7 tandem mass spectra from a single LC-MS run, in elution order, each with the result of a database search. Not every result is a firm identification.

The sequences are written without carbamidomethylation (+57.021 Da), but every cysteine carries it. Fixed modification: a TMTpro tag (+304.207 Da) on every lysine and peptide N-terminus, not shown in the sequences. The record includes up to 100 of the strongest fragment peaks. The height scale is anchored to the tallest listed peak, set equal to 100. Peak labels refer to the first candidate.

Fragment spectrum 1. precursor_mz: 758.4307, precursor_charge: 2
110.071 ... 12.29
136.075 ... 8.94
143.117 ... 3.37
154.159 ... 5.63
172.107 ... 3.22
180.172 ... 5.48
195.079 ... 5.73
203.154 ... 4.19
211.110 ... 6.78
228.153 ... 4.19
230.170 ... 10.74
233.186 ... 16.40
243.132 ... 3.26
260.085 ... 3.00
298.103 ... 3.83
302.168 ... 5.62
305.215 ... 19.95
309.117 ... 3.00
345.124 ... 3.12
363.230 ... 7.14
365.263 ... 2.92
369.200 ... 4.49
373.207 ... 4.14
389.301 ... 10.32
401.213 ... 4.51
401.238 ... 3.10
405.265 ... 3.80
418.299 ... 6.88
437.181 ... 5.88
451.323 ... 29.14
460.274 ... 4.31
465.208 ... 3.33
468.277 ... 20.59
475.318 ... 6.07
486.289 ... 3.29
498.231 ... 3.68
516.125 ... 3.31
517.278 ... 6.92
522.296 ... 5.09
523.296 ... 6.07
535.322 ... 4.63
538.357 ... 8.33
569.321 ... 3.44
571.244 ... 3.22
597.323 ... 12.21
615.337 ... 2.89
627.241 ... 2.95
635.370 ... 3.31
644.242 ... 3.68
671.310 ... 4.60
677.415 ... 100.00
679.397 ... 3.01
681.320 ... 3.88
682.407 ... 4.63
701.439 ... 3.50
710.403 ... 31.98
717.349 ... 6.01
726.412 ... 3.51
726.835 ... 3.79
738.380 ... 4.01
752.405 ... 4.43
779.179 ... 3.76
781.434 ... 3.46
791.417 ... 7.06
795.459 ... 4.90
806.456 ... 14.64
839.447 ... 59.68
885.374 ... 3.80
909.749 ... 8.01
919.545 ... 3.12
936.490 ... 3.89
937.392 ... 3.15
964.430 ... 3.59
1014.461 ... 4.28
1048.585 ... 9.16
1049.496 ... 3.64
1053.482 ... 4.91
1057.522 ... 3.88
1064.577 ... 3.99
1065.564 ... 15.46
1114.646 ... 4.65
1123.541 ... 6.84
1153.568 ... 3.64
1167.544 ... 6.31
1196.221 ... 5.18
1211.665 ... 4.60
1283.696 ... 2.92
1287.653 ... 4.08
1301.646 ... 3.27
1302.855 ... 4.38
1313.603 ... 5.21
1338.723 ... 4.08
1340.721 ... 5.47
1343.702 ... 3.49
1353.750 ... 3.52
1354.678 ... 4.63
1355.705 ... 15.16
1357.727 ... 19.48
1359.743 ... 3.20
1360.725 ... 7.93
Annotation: 451.323 y1, 677.415 y3, 806.456 y4, 919.545 y5, 460.274 y5^2+, 1048.585 y6, 468.277 b1, 597.323 b2, 710.403 b3, 839.447 b4, 569.321 a2, 682.407 a3, 136.075 imm(Y), 305.215 whole tag
Rank 1: YELEPEK
How sure: 98%

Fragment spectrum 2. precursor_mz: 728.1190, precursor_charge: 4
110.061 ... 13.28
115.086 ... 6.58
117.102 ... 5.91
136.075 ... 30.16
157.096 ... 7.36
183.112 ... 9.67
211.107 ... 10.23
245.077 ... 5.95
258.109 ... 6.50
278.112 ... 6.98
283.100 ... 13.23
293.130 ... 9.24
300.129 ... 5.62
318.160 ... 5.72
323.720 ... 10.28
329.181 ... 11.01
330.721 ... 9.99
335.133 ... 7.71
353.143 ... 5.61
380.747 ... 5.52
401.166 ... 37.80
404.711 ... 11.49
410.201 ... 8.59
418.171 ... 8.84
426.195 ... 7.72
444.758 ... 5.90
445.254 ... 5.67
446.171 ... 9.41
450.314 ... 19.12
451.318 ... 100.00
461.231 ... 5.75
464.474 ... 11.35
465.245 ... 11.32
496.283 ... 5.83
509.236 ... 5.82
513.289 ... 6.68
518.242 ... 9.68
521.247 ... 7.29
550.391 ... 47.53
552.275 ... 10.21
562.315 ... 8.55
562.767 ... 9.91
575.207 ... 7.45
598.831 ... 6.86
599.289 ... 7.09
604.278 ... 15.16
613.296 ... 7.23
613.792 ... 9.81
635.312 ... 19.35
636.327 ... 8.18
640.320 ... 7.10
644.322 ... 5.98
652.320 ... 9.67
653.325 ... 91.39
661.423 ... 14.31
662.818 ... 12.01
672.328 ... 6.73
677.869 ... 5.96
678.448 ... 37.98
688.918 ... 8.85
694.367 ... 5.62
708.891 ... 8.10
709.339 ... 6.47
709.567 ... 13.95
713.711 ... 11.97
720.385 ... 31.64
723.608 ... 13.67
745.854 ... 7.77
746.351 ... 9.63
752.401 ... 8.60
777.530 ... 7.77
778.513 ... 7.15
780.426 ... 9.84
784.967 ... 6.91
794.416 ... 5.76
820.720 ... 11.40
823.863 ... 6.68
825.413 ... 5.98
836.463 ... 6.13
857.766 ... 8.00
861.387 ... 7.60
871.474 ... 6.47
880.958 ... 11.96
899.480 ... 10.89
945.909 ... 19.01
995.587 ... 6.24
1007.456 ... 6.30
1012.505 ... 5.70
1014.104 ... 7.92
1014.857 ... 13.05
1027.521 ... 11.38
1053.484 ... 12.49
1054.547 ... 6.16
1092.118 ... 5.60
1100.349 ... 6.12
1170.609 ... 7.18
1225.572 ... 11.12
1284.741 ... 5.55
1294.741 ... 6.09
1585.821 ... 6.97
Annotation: 451.318 y1, 550.391 y2, 678.448 y3, 465.245 b1, 552.275 b2, 653.325 b3, 1053.484 b7, 1225.572 b9, 661.423 y3-NH3, 380.747 y4-NH3^2+, 1027.521 y16-H2O^2+, 635.312 b3-H2O, 723.608 p-NH3^4+, 300.129 int. QGN, 329.181 int. TVQ, 335.133 int. GNY, 401.166 int. PSTD, 136.075 imm(Y)
Rank 1: CSTPSTDATVQGNYEDTVQVK picked at isotope +1
How sure: 90%

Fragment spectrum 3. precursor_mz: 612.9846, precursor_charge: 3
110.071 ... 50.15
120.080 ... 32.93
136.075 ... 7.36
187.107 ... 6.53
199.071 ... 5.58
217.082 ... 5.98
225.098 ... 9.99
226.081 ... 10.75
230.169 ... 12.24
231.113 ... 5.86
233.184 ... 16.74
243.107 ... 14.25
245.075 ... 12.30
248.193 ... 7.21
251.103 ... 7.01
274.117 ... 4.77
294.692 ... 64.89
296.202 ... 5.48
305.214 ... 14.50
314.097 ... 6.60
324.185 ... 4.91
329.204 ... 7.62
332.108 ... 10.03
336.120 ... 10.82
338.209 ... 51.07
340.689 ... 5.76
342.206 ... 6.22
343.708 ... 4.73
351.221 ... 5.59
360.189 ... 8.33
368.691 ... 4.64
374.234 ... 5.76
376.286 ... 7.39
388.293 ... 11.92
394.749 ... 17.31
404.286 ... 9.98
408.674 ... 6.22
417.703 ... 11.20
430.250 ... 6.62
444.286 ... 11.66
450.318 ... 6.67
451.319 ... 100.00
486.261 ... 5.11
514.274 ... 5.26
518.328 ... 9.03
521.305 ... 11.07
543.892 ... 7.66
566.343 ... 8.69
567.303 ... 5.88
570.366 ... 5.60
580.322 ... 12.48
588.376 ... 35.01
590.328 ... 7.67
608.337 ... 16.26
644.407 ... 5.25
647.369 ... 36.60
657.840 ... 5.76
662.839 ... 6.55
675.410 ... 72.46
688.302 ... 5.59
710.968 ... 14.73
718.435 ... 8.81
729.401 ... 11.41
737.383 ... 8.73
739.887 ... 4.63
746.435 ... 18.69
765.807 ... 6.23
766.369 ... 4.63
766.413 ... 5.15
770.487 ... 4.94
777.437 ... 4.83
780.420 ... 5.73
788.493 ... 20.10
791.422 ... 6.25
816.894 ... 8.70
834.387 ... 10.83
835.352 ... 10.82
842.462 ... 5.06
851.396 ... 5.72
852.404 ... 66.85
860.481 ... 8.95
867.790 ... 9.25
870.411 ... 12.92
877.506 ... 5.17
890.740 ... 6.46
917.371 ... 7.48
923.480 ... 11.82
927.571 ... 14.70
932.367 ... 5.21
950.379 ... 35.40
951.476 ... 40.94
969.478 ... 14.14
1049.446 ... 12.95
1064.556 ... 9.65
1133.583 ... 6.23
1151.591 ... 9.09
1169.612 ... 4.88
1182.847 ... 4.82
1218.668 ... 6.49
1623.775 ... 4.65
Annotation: 451.319 y1, 588.376 y2, 294.692 y2^2+, 675.410 y3, 338.209 y3^2+, 788.493 y4, 394.749 y4^2+, 444.286 y5^2+, 1218.668 y8, 835.352 b4, 950.379 b5, 1049.446 b6, 570.366 y2-H2O, 329.204 y3-H2O^2+, 770.487 y4-H2O, 521.305 b2-H3PO4, 608.337 b3-H3PO4, 688.302 b3-H2O, 737.383 b4-H3PO4, 852.404 b5-H3PO4, 932.367 b5-H2O, 951.476 b6-H3PO4, 1064.556 b7-H3PO4, 1151.591 b8-H3PO4, 580.322 p-H3PO4^3+, 199.071 int. SE-H2O, 217.082 int. SE, 225.098 int. SH, 245.075 int. ED, 314.097 int. SED-H2O, 332.108 int. SED, 110.071 imm(H), 120.080 imm(F), 305.214 whole tag
Rank 1: S[Phospho]FSEDVISHK
How sure: 95%

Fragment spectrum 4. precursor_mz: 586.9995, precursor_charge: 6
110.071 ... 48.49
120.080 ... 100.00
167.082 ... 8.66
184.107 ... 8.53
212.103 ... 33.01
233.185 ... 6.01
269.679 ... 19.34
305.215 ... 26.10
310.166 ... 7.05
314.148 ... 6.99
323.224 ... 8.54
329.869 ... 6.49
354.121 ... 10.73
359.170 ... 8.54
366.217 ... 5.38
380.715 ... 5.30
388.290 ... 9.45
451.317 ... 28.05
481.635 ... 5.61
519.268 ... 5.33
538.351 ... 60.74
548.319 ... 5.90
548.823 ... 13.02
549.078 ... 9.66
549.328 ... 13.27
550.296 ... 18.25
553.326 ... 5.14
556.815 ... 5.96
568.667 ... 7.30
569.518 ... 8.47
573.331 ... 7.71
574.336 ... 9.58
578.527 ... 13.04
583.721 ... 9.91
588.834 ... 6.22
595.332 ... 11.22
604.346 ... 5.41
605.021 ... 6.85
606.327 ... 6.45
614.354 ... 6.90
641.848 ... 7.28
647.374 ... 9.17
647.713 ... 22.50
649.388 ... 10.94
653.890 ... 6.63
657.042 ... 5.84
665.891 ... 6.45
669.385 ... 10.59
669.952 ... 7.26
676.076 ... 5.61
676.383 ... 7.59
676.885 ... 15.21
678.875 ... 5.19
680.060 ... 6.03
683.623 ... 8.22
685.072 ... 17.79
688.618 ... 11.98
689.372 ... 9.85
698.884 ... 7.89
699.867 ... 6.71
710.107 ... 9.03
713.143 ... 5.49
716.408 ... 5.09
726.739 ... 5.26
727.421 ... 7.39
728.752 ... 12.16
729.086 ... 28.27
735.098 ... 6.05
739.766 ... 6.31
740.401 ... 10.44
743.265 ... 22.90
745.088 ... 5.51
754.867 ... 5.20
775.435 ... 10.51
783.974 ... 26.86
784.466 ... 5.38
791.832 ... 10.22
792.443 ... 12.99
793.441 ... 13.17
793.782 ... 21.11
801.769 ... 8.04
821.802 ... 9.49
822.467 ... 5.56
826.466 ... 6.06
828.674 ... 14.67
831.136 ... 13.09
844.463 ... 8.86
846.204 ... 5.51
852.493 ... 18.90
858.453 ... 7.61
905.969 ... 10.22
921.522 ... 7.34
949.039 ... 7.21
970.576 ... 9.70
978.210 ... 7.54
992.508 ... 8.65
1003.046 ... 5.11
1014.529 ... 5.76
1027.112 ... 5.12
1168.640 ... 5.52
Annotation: 451.317 y1, 538.351 y2, 269.679 y2^2+, 550.296 b2, 548.823 b4^2+, 653.890 b6^2+, 727.421 b7^2+, 783.974 b8^2+, 852.493 b9^2+, 568.667 b9^3+, 614.354 b10^3+, 647.374 b11^3+, 1027.112 b12^2+, 685.072 b12^3+, 728.752 b13^3+, 793.441 b15^3+, 831.136 b16^3+, 649.388 y3-H2O, 588.834 b5-NH3^2+, 359.170 int. PNF, 110.071 imm(H), 120.080 imm(F), 305.215 whole tag, 549.328 b4^2+ isotope, 647.713 b11^3+ isotope, 729.086 b13^3+ isotope, 793.782 b15^3+ isotope
Rank 1: MNNKPLFLHHVIMHGIPNFESK picked at isotope +1
How sure: 99%

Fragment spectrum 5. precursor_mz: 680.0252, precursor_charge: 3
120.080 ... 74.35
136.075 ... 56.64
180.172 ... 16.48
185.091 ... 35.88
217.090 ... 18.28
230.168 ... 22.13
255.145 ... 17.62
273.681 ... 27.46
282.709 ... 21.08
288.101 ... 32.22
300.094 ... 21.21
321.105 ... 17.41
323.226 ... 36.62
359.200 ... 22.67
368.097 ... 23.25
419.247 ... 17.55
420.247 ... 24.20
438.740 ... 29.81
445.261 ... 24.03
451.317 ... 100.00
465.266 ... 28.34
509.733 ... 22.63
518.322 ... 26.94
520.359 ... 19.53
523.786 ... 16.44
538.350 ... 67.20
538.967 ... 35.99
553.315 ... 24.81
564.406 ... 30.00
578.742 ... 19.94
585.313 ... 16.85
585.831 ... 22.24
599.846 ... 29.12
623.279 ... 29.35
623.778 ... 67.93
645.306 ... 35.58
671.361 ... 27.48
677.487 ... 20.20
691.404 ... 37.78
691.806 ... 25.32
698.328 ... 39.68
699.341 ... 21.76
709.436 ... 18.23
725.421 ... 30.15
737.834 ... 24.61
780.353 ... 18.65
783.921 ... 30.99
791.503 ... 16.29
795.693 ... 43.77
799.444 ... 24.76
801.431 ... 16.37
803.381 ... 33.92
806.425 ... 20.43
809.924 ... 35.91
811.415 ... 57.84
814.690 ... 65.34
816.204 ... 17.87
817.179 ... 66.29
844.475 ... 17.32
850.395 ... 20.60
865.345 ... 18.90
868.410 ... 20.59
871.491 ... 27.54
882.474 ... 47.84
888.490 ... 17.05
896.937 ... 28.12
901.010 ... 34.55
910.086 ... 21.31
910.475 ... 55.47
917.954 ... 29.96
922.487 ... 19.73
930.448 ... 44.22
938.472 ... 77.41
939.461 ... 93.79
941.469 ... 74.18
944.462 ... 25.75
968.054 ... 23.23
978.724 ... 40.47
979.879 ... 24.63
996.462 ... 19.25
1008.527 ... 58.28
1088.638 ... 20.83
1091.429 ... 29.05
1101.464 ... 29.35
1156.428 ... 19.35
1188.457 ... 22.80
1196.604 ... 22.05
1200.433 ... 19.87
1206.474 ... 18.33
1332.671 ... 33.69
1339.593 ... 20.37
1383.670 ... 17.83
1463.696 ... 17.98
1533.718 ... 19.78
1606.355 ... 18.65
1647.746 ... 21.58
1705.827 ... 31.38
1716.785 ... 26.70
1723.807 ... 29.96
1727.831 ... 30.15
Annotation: 451.317 y1, 564.406 y2, 282.709 y2^2+, 677.487 y3, 465.266 y5^2+, 585.831 y7^2+, 809.924 y11^2+, 420.247 b1, 868.410 b5, 996.462 b6, 850.395 b5-H2O
Rank 1: DMTSEQLDDILK with a sodium ion in place of a proton (+21.982 Da) (unlocalised)
How sure: 40%
Other possibilities: something unlisted, probability 60%

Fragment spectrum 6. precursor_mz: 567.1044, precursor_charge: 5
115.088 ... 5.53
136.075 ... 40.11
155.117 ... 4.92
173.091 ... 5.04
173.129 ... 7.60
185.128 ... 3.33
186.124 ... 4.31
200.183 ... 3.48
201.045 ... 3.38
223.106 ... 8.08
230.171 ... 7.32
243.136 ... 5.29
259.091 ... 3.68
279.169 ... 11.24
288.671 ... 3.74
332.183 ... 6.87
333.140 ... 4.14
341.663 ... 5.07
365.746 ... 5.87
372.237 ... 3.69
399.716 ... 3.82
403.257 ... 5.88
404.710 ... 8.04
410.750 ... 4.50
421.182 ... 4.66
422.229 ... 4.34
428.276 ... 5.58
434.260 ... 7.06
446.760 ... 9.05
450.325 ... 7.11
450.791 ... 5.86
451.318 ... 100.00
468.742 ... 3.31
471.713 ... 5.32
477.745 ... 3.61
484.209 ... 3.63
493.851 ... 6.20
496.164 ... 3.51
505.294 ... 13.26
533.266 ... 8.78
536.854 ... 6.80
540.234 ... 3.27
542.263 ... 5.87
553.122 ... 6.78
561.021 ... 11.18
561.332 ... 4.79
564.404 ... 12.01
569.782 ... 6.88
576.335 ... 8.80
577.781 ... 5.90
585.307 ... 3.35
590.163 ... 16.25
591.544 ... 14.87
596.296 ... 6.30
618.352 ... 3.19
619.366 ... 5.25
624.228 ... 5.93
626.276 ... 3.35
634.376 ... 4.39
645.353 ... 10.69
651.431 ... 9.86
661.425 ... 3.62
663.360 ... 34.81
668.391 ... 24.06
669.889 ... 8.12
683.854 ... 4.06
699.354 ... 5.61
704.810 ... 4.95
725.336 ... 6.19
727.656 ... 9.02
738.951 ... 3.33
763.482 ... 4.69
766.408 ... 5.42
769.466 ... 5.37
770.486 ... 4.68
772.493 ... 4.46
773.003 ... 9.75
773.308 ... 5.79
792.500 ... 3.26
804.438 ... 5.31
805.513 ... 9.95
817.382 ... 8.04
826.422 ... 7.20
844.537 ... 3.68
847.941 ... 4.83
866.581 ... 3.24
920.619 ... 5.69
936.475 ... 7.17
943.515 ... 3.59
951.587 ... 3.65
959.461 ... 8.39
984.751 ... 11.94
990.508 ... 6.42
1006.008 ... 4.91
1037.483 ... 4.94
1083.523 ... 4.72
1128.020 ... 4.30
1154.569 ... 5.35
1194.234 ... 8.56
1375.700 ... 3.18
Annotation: 451.318 y1, 564.404 y2, 651.431 y3, 434.260 b1, 505.294 b2, 576.335 b3, 663.360 b4, 826.422 b5, 1083.523 b7, 1154.569 b8, 804.438 b12^2+, 645.353 b4-H2O, 936.475 b6-H2O, 136.075 imm(Y)
Rank 1: EAASYQEALARLEEEGQ[Deamidated]SLK
How sure: 85%
Other possibilities: EAASYQEALARLEEEGQSLK picked at isotope +1, probability 5%

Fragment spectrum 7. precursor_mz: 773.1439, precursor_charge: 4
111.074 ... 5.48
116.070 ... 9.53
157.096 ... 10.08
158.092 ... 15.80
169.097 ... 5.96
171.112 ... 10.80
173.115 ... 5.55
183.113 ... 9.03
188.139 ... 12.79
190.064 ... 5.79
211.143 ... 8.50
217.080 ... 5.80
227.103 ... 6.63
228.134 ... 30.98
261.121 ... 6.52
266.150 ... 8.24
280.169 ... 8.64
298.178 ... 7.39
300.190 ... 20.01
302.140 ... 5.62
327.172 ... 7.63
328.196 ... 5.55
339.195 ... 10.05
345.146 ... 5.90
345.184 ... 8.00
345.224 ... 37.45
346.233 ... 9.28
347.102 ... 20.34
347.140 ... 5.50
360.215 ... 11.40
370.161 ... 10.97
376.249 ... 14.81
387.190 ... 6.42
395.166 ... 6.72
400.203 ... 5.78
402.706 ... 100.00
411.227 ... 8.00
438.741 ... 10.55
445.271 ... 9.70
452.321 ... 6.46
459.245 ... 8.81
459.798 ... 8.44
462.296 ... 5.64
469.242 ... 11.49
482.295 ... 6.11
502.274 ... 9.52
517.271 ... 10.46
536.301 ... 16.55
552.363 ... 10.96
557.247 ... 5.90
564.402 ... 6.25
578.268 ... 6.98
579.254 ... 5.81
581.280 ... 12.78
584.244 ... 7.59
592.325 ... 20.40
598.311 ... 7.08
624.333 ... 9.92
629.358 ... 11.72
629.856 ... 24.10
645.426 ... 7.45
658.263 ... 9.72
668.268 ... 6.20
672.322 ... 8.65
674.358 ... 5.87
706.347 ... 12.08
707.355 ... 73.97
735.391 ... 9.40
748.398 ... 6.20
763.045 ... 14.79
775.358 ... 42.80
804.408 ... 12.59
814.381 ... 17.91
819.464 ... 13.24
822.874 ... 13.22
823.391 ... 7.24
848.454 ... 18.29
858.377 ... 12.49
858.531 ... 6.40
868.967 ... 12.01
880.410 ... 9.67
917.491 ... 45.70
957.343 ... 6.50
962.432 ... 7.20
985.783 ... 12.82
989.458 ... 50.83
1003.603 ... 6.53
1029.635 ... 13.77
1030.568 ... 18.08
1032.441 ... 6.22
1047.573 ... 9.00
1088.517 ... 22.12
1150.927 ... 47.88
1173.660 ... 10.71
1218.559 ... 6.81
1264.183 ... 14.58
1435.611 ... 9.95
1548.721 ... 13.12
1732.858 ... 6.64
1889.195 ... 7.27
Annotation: 345.224 y3, 173.115 y3^2+, 517.271 y5, 775.358 y7, 989.458 y9, 1088.517 y10, 822.874 y15^2+, 376.249 b1, 592.325 b3, 707.355 b4, 804.408 b5, 917.491 b6, 1030.568 b7, 158.092 y1-NH3, 328.196 y3-NH3, 445.271 b2-H2O, 298.178 int. SPL, 300.190 int. LVS, 347.102 int. GCE
Rank 1: ASEDPLLNLVSPLGCEVDVEEGDLGR picked at isotope +2
How sure: 90%

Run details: The biological material was derived from Homo sapiens. Sample details: run type: fraction series; material: spinal cord tissue; extract: high-pH reversed-phase peptide fraction; fraction: 56. Digestion enzyme: trypsin. Fragmentation was carried out by HCD, with Orbitrap Astral as the instrument.